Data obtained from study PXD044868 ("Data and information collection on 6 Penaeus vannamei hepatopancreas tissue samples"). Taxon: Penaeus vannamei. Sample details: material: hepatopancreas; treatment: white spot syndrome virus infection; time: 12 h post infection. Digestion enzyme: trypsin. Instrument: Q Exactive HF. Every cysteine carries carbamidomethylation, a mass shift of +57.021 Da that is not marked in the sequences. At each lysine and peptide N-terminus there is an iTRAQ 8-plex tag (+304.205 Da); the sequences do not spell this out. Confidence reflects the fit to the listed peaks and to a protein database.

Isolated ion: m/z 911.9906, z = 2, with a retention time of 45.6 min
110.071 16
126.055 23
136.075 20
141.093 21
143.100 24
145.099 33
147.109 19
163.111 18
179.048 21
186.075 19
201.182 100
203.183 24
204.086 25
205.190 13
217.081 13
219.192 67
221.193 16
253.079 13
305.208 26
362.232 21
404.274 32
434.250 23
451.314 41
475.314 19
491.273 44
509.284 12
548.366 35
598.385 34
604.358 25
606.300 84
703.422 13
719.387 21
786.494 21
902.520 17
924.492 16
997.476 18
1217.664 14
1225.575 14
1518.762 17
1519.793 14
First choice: GEN[Deamidated]IYDLDFK
Estimated probability: 99%
Formula: C69[13C]14H127N17[15N]2O26; Taxon: Penaeus vannamei; Measured neutral mass: 1821.967 Da
Peak annotations:
- imm(Y), 136.075
- b1, 362.232
- y1, 451.314
- b2, 491.273
- y2, 598.385
- b3, 606.300
- b4, 719.387
- y5-17, 924.492
- b6, 997.476
- y7, 1217.664
- b8, 1225.575